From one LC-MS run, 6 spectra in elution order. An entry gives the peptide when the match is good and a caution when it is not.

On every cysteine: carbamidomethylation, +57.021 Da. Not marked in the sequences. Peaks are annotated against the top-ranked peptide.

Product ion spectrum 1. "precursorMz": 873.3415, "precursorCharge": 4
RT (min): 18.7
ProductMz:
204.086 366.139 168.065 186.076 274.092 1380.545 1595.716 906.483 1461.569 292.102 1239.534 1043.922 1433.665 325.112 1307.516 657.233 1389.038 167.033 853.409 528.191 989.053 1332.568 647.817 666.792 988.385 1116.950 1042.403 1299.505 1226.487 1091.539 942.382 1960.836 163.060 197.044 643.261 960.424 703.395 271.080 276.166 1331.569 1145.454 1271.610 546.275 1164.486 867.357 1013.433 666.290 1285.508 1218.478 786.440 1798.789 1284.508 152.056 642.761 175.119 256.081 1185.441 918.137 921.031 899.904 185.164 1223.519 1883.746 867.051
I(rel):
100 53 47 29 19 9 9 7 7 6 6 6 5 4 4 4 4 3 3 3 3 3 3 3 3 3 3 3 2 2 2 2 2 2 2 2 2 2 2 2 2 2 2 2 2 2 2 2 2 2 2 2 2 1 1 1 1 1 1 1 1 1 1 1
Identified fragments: HexNAc-2H2O 168.065; y1 175.119; HexNAc-H2O 186.076; HexNAc 204.086; HexHexNAc 366.139; Hex2HexNAc 528.191; y7 853.409; Y0++ 942.382; y8 1013.433; Y1++ 1043.922; Y1+Fuc++ 1116.950; Y2++ 1145.454; Y3++ 1226.487; y10 1239.534; Y4++ 1307.516; Y0 1883.746
Proposed sequence: GPNCSEPECPGNCHLR with an N-glycan of about 1607 Da, composition not settled, probability 90%

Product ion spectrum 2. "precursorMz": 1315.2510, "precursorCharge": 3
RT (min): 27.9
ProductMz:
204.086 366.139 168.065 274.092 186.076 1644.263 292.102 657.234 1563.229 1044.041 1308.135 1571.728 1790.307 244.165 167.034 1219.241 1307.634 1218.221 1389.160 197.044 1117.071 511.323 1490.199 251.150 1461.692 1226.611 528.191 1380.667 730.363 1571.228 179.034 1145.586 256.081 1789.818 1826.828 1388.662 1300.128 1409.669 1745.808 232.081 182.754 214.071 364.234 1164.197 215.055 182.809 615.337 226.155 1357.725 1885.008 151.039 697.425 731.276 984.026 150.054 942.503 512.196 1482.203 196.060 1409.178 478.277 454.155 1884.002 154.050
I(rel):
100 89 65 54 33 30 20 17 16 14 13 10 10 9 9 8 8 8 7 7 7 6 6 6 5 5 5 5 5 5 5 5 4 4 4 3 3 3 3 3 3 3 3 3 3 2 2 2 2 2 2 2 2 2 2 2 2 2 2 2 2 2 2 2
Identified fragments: none made
Proposed sequence: unknown

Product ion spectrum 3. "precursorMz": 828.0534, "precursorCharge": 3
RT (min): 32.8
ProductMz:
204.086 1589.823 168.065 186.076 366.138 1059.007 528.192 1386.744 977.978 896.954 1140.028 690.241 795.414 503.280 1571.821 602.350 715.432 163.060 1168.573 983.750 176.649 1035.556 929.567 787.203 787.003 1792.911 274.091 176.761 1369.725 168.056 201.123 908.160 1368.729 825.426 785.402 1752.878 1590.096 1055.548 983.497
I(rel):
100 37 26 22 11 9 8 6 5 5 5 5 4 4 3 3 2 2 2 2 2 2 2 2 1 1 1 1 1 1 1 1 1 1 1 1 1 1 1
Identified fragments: HexNAc-2H2O 168.065; HexNAc-H2O 186.076; a2 201.123; HexNAc 204.086; HexHexNAc 366.138; y4 503.280; Hex2HexNAc 528.192; y5 602.350; y6 715.432; b7 785.402; Y1++ 795.414; Y2++ 896.954; y8 929.567; Y3++ 977.978; Y4++ 1059.007; Y5++ 1140.028; Y0 1386.744; Y1 1589.823; Y2 1792.911
Proposed sequence: EVN[Glycan:HexNAc3Hex3]DTLLVNELK, probability 90%
Chemical formula: C102H172N18O52; Theoretical neutral mass: 2481.1368 Da; Mass error: +0.6 ppm; Cleavages seen: 4 of 11

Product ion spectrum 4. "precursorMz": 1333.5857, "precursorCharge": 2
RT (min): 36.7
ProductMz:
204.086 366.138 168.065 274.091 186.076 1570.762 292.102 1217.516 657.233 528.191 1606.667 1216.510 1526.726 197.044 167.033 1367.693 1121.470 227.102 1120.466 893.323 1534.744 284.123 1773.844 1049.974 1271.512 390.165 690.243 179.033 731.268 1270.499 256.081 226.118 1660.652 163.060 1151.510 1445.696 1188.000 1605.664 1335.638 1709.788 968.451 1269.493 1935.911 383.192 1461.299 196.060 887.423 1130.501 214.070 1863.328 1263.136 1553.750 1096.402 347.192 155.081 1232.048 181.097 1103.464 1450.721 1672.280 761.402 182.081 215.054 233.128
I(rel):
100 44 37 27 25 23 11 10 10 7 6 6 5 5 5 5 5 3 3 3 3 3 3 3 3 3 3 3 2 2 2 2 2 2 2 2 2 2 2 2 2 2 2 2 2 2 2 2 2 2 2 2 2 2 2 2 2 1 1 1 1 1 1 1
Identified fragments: none made
Proposed sequence: none found

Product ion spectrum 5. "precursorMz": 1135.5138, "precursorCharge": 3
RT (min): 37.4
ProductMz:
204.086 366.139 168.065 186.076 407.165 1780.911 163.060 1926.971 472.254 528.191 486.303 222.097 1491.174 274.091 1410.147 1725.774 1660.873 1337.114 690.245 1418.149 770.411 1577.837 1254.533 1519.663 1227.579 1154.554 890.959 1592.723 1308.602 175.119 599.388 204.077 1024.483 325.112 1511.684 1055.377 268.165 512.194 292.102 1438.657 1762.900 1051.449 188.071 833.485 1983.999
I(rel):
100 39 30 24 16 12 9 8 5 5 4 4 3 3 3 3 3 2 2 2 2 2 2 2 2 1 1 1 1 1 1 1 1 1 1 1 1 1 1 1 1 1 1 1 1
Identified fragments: HexNAc-2H2O 168.065; y1 175.119; HexNAc-H2O 186.076; HexNAc 204.086; HexHexNAc 366.139; y4 486.303; Hex2HexNAc 528.191; y5 599.388; y7 833.485; Y1++ 890.959; Y4++ 1154.554; Y0 1577.837; Y1 1780.911; Y2 1983.999
Proposed sequence: MIENGSLSFLPTLR with an N-glycan of about 1826 Da, composition not settled, taking the precursor as the M+1 isotope peak, probability 90%

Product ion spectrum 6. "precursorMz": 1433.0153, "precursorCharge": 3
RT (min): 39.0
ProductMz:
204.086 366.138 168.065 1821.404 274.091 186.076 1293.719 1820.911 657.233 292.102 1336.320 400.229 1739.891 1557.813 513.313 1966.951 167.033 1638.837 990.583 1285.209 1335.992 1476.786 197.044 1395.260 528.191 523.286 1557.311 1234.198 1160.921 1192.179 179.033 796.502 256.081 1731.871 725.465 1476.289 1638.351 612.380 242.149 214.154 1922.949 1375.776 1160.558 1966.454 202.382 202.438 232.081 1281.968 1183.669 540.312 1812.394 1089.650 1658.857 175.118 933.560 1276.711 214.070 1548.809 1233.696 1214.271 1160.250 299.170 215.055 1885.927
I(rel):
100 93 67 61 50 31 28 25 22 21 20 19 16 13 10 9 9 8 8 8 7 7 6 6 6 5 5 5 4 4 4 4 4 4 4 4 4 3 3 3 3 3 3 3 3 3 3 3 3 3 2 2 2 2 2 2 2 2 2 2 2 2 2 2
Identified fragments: HexNAc-2H2O 168.065; y1 175.118; HexNAc-H2O 186.076; HexNAc 204.086; a2 214.154; b2 242.149; NeuAc-H2O 274.091; NeuAc 292.102; INA internal 299.170; HexHexNAc 366.138; y4 400.229; y5 513.313; b5-NH3 523.286; Hex2HexNAc 528.191; b5 540.312; y6 612.380; HexHexNAcNeuAc 657.233; y7 725.465; y8 796.502; y9 933.560; y10 990.583; y11 1089.650; Y0++ 1192.179; Y1++ 1293.719; y14 1375.776; Y2++ 1395.260; Y3++ 1476.289; Y3++ 13C 1476.786; Y4++ 1557.311; Y4++ 13C 1557.813; Y5++ 1638.351
Proposed sequence: QLINALQIN[Glycan:HexNAc4Hex5NeuAc1]NTAVGHALVLPAGR, probability 90%
Chemical formula: C178H298N38O83; Theoretical neutral mass: 4296.0266 Da; Mass error: -0.6 ppm; Cleavages seen: 12 of 22

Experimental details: For digestion, trypsin was used. Tandem mass spectra were obtained by HCD.